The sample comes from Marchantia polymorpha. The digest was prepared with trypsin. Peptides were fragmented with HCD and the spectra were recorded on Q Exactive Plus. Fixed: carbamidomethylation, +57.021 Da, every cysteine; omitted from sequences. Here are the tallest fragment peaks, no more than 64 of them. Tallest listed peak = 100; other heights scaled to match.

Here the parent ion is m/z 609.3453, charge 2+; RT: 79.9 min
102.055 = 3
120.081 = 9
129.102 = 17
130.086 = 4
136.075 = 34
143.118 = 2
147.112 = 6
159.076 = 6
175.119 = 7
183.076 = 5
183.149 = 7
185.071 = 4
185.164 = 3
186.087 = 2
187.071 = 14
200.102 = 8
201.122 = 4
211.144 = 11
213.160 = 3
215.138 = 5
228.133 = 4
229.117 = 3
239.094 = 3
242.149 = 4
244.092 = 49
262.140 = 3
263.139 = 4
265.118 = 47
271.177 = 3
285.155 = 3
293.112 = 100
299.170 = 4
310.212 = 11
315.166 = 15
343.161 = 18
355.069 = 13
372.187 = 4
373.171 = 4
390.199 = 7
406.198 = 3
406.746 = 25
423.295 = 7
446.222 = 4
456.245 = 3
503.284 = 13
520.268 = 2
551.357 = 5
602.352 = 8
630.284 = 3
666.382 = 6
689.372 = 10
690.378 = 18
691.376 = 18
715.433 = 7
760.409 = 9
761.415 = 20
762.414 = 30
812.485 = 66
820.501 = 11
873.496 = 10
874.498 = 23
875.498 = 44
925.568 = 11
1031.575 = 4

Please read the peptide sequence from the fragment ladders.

Neutral mass 1216.676 Da (precursor m/z 609.3453, 2+).

The y ions, taken from the C-terminus, build up from water plus a proton (19.018):
y1 147.112: +128.094 = K
y2 262.140: +115.028 = D
y3 390.199: +128.059 = Q
y4 503.284: +113.085 = L/I
y5 602.352: +99.068 = V
y6 715.433: +113.081 = L/I
y7 812.485: +97.052 = P
y8 925.568: +113.083 = L/I
Gap from the last y ion to MH+: 292.12 = tentatively E + Y, order unknown

b series (read from the N-terminus; start 1.007, a proton):
b2 293.112: +292.105 = tentatively E + Y, order unknown
b3 406.198: +113.086 = L/I

The steps fix {292.105}LPLVLQDK, where a mass stands for residues that they leave open. Mass does not tell L from I, so L stands for either.

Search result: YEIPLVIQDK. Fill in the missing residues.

292.105 Da is YE, whose residues add up to 292.106.
Total: 1216.670 Da calculated, 1216.676 Da from the precursor.

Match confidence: confident
Peak identities: 102.055 is imm(E), 129.102 is y1-H2O, 130.086 is y1-NH3, 136.075 is imm(Y), 147.112 is y1, 183.149 is int IP-CO, 185.164 is int LV-CO, 211.144 is int IP, 213.160 is int LV, 242.149 is int IQ, 244.092 is int QD, 262.140 is y2, 265.118 is a2, 293.112 is b2, 310.212 is int PLV, 372.187 is y3-H2O, 373.171 is y3-NH3, 390.199 is y3, 406.198 is b3, 406.746 is y7²⁺, 423.295 is int IPLV, 456.245 is int VIQD, 503.284 is y4, 551.357 is int PLVIQ, 602.352 is y5, 666.382 is int PLVIQD, 715.433 is y6, 812.485 is y7, 925.568 is y8